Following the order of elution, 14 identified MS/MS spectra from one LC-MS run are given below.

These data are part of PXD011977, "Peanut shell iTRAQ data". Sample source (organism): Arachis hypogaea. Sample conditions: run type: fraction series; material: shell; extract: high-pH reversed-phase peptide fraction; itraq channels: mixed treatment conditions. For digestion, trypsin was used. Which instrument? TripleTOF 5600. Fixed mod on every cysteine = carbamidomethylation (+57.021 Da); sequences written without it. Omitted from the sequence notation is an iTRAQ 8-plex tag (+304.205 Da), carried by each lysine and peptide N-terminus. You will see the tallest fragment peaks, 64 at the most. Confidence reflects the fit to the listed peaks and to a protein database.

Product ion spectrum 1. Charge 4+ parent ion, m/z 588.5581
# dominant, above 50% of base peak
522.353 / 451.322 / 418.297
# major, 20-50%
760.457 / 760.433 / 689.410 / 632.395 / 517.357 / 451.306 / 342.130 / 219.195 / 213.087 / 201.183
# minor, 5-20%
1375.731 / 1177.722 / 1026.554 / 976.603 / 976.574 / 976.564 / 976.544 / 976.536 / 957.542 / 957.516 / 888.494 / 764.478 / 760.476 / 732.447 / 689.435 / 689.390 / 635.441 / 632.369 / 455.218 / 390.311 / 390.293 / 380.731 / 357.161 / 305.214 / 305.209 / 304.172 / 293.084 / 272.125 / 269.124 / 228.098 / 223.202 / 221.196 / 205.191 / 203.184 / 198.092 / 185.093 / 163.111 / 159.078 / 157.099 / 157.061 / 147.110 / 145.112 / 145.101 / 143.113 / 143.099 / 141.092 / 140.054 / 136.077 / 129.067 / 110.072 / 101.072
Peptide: IVDGAQSSAAGNPDEIAK [high]
Chemical formula: C86[13C]14H167N27[15N]2O35 | Order not fixed by the main ion series: S7-N12, P13-D14
Ion assignments:
y2: 522.35
b1: 418.30
y1: 451.32
b4: 689.41
int. PDE: 342.13
b5: 760.46
int. PD: 213.09
b3: 632.40
b2: 517.36
y3: 635.44
whole tag: 305.21
y4: 764.48
b12: 1375.73
b6: 888.49
int. VDG: 272.13
imm. Q: 101.07
int. PDEI: 455.22
int. PD-CO: 185.09
int. SA: 159.08
y6: 976.56
int. GA: 129.07
int. GNP: 269.12
b7-H2O: 957.54

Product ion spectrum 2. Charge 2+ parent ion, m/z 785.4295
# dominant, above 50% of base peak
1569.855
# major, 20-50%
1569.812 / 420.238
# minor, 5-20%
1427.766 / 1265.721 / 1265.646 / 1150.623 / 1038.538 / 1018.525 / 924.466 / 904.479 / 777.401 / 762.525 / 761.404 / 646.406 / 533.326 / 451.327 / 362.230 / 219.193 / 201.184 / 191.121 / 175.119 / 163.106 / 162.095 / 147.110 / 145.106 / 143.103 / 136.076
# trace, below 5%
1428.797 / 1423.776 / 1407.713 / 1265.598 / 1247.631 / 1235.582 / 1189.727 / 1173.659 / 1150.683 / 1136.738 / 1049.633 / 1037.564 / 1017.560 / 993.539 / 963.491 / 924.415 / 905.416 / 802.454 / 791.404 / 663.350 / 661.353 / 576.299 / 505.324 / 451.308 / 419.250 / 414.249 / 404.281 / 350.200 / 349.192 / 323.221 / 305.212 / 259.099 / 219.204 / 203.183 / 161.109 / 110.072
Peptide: DILFNSVQSSR [high]
Chemical formula: C61[13C]7H112N19[15N]O22 | Order not fixed by the main ion series: F4-N5, V7-S10
Ion assignments:
prec: 1569.86
b1: 420.24
y10: 1150.62
b2: 533.33
y1: 175.12
y8: 924.47
b3: 646.41
a2: 505.32
whole tag: 305.21
y5: 576.30
y6: 663.35

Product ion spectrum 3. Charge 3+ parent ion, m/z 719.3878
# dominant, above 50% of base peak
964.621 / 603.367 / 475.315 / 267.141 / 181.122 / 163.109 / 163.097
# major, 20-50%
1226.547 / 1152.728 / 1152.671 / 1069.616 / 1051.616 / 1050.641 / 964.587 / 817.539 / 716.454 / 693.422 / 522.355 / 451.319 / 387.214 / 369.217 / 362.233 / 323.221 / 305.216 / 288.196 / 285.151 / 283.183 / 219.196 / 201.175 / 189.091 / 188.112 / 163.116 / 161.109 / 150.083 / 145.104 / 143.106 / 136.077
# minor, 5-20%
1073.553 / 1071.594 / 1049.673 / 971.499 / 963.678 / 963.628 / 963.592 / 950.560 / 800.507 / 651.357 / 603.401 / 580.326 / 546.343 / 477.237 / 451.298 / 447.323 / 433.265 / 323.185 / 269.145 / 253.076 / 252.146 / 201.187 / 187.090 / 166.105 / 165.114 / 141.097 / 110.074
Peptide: GAFADEDSELVPVAK [fairly high]
Chemical formula: C82[13C]14H154N22[15N]2O31 | Order not fixed by the main ion series: F3-E9, V11-V13
Ion assignments:
b1: 362.23
y1: 451.32
y2: 522.36
b9: 1226.55
y5: 817.54
y5-NH3: 800.51
b2: 433.27

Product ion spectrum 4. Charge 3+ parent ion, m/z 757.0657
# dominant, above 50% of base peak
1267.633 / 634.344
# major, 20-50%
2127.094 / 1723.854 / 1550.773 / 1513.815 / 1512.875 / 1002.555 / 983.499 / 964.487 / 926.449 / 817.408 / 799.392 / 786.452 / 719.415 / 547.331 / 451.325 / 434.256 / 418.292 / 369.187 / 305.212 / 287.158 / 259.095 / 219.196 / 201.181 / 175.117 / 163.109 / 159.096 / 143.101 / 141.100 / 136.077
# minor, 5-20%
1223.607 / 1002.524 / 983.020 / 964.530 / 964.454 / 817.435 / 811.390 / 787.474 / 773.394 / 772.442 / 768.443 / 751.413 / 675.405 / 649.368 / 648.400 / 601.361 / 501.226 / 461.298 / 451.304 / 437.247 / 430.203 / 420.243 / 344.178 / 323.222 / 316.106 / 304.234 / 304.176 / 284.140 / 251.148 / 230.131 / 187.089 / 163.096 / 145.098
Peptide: LETAPADFRFPTTNQTR [fairly high]
Chemical formula: C93[13C]7H157N28[15N]O31 | Order not fixed by the main ion series: P5-D7, F8-R9, P11-T16
Ion assignments:
y10: 1267.63
y1: 175.12
y7: 817.41
y8: 964.49
b2: 547.33
b4: 719.42
b7: 1002.56
whole tag: 305.21
y13: 1550.77
b1: 418.29
y16^2: 926.45
y7-H2O: 799.39
b12-NH3^2: 817.44
y14^2: 811.39

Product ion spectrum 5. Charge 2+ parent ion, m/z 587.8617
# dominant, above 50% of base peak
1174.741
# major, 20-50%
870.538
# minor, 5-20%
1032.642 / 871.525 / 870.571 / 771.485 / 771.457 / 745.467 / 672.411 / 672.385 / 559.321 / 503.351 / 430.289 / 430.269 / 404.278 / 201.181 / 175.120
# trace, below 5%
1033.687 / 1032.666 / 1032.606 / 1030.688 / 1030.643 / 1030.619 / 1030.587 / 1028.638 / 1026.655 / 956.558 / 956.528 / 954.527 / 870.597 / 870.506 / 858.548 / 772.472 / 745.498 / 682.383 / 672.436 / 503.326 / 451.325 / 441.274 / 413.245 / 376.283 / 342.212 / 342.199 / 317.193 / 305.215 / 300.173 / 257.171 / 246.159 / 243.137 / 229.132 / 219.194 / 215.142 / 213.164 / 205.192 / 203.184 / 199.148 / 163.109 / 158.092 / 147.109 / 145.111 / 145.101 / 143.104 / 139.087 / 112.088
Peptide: VVLELAAR [high]
Chemical formula: C46[13C]7H95N14[15N]O14 | Order not fixed by the main ion series: none
Ion assignments:
prec: 1174.74
b1: 404.28
y7: 771.49
b4: 745.47
y1: 175.12
b2: 503.35
y4: 430.27
y6: 672.41
y5: 559.32
whole tag: 305.22
y1-NH3: 158.09
y2-NH3: 229.13
a1: 376.28
b5: 858.55
y3: 317.19
y4-NH3: 413.25
imm. R-NH3: 112.09
y2: 246.16

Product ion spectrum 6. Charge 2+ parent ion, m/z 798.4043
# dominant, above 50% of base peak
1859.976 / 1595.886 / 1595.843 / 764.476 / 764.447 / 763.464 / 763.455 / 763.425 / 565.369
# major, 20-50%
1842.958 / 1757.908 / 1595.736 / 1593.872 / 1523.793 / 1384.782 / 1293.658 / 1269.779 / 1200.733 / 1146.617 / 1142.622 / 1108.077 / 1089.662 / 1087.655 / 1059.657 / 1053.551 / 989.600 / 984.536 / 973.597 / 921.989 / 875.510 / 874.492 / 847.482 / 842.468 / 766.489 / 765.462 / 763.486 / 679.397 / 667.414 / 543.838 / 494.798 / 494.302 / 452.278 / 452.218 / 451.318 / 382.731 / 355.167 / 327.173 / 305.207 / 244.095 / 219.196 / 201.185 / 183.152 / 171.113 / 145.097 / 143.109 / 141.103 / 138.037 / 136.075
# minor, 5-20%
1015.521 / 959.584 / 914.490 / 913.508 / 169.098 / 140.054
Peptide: FLGGYAASASSSSS [fairly high]
Chemical formula: C62[13C]7H106N17[15N]O25 | Taxon: Arachis hypogaea | Order not fixed by the main ion series: S8-A9
Ion assignments:
b2: 565.37
b8-H2O: 1053.55
b5: 842.47
b4: 679.40
imm. Y: 136.08
b1: 452.28
b7: 984.54
b9: 1142.62
b6: 913.51

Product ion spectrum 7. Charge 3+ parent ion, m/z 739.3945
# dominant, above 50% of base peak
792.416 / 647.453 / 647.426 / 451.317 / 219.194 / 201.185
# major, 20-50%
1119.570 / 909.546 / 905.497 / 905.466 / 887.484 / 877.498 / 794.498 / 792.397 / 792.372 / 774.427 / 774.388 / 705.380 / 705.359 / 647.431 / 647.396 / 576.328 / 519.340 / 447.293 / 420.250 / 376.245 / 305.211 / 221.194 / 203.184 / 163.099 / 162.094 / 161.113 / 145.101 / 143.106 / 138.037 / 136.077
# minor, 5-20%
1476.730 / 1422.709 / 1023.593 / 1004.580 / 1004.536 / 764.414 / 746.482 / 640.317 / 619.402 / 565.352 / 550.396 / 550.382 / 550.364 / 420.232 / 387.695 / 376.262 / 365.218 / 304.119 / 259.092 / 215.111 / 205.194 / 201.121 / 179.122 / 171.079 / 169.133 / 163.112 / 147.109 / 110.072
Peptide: AAEESIVDSTDFPVK [high]
Chemical formula: C84[13C]14H158N22[15N]2O33 | Order not fixed by the main ion series: V7-D8, S9-T10
Ion assignments:
y1: 451.32
b3: 576.33
b4: 705.38
b2: 447.29
b5-H2O: 774.39
b1: 376.25
b6: 905.50
b5: 792.40
y4: 794.50
b6-H2O: 887.48
whole tag: 305.21
y3: 647.43
b8: 1119.57
y5: 909.55
y2: 550.38
b11: 1422.71

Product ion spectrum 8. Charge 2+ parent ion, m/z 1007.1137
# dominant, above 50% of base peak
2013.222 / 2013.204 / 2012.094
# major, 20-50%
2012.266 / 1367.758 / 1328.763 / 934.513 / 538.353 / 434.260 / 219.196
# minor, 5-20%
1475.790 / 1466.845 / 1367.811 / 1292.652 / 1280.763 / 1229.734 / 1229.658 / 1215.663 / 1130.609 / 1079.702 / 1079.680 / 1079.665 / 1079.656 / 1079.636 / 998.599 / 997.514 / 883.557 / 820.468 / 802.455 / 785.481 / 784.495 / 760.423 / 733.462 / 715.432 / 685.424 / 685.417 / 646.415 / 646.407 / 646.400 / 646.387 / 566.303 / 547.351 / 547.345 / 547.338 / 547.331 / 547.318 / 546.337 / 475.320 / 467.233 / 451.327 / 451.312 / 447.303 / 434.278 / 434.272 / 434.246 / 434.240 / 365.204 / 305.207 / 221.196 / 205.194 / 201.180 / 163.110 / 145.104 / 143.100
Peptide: EIVSSNPVVVFSK [high]
Chemical formula: C78[13C]14H153N21[15N]2O26 | Taxon: Arachis hypogaea | Order not fixed by the main ion series: P7-V8
Ion assignments:
b1: 434.26
b6: 934.51
b10: 1328.76
y10: 1367.76
y2: 538.35
b5: 820.47
y7: 1079.68
y4: 784.50
y5: 883.56
y11: 1466.85
y1: 451.31
b3: 646.41
b2: 547.34
b5-H2O: 802.46
y3: 685.42
b4-H2O: 715.43
prec-NH3^2: 998.60
y9: 1280.76

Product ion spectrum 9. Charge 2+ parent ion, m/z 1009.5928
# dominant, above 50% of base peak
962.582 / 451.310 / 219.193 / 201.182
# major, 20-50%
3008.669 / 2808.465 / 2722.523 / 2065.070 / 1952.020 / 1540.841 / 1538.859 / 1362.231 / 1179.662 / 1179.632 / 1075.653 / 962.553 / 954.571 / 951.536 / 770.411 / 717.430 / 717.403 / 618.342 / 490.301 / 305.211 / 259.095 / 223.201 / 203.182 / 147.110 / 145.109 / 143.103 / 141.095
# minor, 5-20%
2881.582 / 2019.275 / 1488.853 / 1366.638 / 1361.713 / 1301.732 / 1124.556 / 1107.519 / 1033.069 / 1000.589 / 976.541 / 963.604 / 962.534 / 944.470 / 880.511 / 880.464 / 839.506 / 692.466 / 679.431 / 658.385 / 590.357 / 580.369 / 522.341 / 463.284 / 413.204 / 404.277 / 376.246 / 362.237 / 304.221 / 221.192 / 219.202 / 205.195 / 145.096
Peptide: ANQVYAIDFGLAK [high]
Chemical formula: C79[13C]14H148N22[15N]2O25 | Order not fixed by the main ion series: Y5-A6, G10-A12
Ion assignments:
y1: 451.31
b3: 618.34
b4: 717.43
b2: 490.30
b6: 951.54
y6: 954.57
b8: 1179.63
b1: 376.25
a3: 590.36
prec-H2O^2: 1000.59
y4: 692.47
y9: 1301.73

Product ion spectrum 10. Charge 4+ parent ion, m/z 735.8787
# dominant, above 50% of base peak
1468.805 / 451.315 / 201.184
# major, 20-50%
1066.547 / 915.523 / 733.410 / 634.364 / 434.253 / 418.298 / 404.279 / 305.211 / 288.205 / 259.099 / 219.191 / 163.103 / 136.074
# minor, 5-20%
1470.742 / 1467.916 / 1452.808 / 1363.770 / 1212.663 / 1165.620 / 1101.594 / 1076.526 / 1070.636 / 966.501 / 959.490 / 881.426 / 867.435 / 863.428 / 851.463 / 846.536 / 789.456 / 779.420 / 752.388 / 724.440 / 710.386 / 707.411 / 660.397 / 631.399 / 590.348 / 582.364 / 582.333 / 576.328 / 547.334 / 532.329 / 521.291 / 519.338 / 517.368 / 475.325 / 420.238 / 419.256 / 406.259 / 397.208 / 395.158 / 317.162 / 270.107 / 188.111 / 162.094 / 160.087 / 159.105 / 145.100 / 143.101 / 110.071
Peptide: DTIVLSTGENVEPGELEEAAMK [fairly high]
Chemical formula: C112[13C]14H210N30[15N]2O45S | Order not fixed by the main ion series: V4-L5, S6-E18
Ion assignments:
y1: 451.32
b3: 634.36
b5: 846.54
b2: 521.29
b1: 420.24
y4-NH3: 707.41
y2: 582.36
y4: 724.44

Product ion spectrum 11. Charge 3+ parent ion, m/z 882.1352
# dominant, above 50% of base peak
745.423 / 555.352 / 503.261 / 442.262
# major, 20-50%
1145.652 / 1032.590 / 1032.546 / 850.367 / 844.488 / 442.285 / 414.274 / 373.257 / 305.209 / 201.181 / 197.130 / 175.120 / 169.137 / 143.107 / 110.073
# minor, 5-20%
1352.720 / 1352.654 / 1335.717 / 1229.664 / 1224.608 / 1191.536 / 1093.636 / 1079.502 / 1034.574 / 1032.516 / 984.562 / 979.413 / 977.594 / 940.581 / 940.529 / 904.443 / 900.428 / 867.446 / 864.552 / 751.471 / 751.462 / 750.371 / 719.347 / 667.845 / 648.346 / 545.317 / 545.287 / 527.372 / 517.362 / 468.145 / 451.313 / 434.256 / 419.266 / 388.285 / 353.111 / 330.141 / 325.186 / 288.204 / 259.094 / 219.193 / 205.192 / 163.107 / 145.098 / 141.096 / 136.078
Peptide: HIPVINDDSGM[Oxidation]IGMVSIGDVVR [high]
Chemical formula: C106[13C]7H190N31[15N]O36S2 | Taxon: Arachis hypogaea | Order not fixed by the main ion series: H1-I2, P3-V4, N6-D7, D8-S9, G13-M14, S16-D19
Ion assignments:
b2: 555.35
y7: 745.42
y1: 175.12
y10: 1032.55
y8: 844.49
imm. H: 110.07
a1: 414.27
y11: 1145.65
y3: 373.26
b4: 751.47
b10: 1352.72
b10-H2O^2: 667.85
b11^2: 750.37
b7: 1093.64
b5: 864.55
b9^2: 648.35

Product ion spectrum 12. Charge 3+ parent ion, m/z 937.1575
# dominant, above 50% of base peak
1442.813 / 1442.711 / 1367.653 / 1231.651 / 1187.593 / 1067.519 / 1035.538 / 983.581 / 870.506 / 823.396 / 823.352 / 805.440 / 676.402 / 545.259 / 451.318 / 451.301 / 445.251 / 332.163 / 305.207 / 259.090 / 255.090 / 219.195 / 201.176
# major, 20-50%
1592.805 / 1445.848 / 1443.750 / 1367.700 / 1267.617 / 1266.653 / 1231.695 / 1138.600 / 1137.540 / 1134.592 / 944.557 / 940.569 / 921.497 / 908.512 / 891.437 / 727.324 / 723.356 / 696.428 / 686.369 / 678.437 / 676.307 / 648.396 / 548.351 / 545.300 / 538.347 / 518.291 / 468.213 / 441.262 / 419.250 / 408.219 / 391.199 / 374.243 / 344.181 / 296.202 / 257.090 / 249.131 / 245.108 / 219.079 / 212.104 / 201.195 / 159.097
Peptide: ANSVEFDAQTPNPVVIFMPEGSR [fairly high]
Chemical formula: C117[13C]7H193N32[15N]O39S | Order not fixed by the main ion series: A1-V4, F6-D7, A8-T10, P11-N12, V15-F17, P19-R23
Ion assignments:
y11: 1231.65
b5: 805.44
b10: 1367.65
b7: 1067.52
y5: 545.26
b4: 676.40
y9: 1035.54
y6: 676.31
y10: 1134.59
a4: 648.40

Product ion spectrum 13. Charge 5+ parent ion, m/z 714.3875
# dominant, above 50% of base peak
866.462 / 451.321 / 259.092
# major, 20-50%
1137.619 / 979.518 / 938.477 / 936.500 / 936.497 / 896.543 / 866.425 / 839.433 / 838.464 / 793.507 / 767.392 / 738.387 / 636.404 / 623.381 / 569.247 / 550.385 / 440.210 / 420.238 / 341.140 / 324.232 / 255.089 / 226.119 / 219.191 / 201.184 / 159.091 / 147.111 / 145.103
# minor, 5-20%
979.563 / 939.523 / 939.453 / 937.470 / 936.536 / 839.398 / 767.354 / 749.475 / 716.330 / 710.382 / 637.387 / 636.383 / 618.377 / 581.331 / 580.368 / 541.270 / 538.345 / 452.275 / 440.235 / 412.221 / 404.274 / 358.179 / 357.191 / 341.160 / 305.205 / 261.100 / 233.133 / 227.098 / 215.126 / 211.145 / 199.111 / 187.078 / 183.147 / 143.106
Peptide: FEEGVIGTPQLTDSLVIPENVEFLGQK [fairly high]
Chemical formula: C148[13C]14H259N37[15N]2O50 | Taxon: Arachis hypogaea | Order not fixed by the main ion series: F1-E2, I6-T8, P9-E22, G25-Q26
Ion assignments:
y1: 451.32
b5: 866.46
y3: 636.40
b4: 767.39
y5: 896.54
b8: 1137.62
a5: 838.46
b3: 710.38
int. PENVEF: 716.33
y4: 749.48
b2: 581.33

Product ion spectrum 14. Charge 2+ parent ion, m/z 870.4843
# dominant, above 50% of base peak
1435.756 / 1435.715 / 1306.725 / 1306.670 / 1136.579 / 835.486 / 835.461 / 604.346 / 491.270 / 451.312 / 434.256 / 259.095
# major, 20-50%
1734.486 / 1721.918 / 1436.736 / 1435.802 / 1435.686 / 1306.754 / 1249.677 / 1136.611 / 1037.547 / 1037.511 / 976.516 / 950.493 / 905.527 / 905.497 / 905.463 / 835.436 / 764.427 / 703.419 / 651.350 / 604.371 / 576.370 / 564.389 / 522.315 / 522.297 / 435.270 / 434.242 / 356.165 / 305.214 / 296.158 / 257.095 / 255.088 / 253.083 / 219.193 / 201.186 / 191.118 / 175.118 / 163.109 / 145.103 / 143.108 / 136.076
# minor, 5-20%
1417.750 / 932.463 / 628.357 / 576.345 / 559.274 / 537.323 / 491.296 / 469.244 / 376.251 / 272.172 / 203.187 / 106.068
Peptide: EGLVSDAIESFIR [high]
Chemical formula: C70[13C]7H126N19[15N]O25 | Order not fixed by the main ion series: F11-I12
Ion assignments:
y12: 1306.73
b1: 434.26
y7: 835.46
y10: 1136.58
b2: 491.27
b3: 604.37
y4: 522.30
y1: 175.12
y3: 435.27
y9: 1037.51
whole tag: 305.21
b4: 703.42
y8: 950.49
b6: 905.50
y11: 1249.68
b7: 976.52
a3: 576.37
y6: 764.43
y5: 651.35